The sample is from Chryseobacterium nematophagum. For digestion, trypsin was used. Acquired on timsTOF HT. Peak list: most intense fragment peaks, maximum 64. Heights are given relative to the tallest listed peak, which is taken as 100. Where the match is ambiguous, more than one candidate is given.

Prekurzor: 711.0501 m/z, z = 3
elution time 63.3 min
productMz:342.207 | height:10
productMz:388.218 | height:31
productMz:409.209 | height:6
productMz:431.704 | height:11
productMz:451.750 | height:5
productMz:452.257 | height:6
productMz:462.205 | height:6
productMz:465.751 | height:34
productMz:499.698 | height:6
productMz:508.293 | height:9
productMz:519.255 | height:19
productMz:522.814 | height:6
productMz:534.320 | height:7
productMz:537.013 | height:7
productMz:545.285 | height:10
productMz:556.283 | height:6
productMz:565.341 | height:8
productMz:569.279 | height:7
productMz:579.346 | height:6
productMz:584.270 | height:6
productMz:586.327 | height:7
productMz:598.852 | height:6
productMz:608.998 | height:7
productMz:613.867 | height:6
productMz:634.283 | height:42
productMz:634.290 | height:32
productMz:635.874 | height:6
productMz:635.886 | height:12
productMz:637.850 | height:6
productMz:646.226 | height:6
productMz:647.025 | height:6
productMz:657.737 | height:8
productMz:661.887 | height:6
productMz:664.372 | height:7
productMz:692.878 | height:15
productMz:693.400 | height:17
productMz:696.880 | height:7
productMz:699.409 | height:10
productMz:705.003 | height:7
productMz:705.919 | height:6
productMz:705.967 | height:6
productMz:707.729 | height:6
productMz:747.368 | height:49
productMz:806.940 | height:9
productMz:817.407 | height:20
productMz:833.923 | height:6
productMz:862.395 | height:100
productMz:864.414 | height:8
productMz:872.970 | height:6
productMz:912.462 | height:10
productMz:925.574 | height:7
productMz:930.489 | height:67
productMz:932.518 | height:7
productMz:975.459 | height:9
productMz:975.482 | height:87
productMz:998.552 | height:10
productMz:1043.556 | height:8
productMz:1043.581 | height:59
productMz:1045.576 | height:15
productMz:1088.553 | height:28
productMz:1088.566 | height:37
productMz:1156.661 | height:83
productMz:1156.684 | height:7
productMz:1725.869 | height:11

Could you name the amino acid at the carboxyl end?
Lysine, symbol K.

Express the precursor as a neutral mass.
2130.128 Da, obtained as 3 × (m/z − 1.00728).

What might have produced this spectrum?
  LKSEPFDLILLDIDMPGSK | confident

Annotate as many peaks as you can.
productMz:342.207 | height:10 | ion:?
productMz:388.218 | height:31 | ion:y4
productMz:409.209 | height:6 | ion:b7^2
productMz:431.704 | height:11 | ion:y8^2
productMz:451.750 | height:5 | ion:?
productMz:452.257 | height:6 | ion:?
productMz:462.205 | height:6 | ion:?
productMz:465.751 | height:34 | ion:b8^2
productMz:499.698 | height:6 | ion:?
productMz:508.293 | height:9 | ion:?
productMz:519.255 | height:19 | ion:y5
productMz:522.814 | height:6 | ion:?
productMz:534.320 | height:7 | ion:?
productMz:537.013 | height:7 | ion:?
productMz:545.285 | height:10 | ion:?
productMz:556.283 | height:6 | ion:?
productMz:565.341 | height:8 | ion:?
productMz:569.279 | height:7 | ion:?
productMz:579.346 | height:6 | ion:?
productMz:584.270 | height:6 | ion:?
productMz:586.327 | height:7 | ion:?
productMz:598.852 | height:6 | ion:?
productMz:608.998 | height:7 | ion:?
productMz:613.867 | height:6 | ion:?
productMz:634.283 | height:42 | ion:y6
productMz:634.290 | height:32 | ion:?
productMz:635.874 | height:6 | ion:?
productMz:635.886 | height:12 | ion:?
productMz:637.850 | height:6 | ion:?
productMz:646.226 | height:6 | ion:?
productMz:647.025 | height:6 | ion:?
productMz:657.737 | height:8 | ion:?
productMz:661.887 | height:6 | ion:?
productMz:664.372 | height:7 | ion:?
productMz:692.878 | height:15 | ion:b12^2
productMz:693.400 | height:17 | ion:?
productMz:696.880 | height:7 | ion:?
productMz:699.409 | height:10 | ion:internal PFDLIL
productMz:705.003 | height:7 | ion:?
productMz:705.919 | height:6 | ion:?
productMz:705.967 | height:6 | ion:?
productMz:707.729 | height:6 | ion:?
productMz:747.368 | height:49 | ion:y7
productMz:806.940 | height:9 | ion:b14^2
productMz:817.407 | height:20 | ion:b7
productMz:833.923 | height:6 | ion:?
productMz:862.395 | height:100 | ion:y8
productMz:864.414 | height:8 | ion:?
productMz:872.970 | height:6 | ion:?
productMz:912.462 | height:10 | ion:b16-NH3^2
productMz:925.574 | height:7 | ion:?
productMz:930.489 | height:67 | ion:b8
productMz:932.518 | height:7 | ion:?
productMz:975.459 | height:9 | ion:?
productMz:975.482 | height:87 | ion:y9
productMz:998.552 | height:10 | ion:?
productMz:1043.556 | height:8 | ion:?
productMz:1043.581 | height:59 | ion:b9
productMz:1045.576 | height:15 | ion:?
productMz:1088.553 | height:28 | ion:?
productMz:1088.566 | height:37 | ion:y10
productMz:1156.661 | height:83 | ion:b10
productMz:1156.684 | height:7 | ion:?
productMz:1725.869 | height:11 | ion:?

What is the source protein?
DNA-binding response regulator (D1631_09445, A0A3M7THJ9), residues 44 to 62; the same sequence is also encoded elsewhere (other genes: 1).

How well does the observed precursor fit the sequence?
From the calculated m/z, 711.0500, an error of +0.1 ppm follows.

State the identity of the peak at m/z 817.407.
m/z: 817.407 | Ion: b7 | Description: the first 7 residues (LKSEPFD), charge 1+

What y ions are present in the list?
y4, y5, y6, y7, y8, y9 and y10.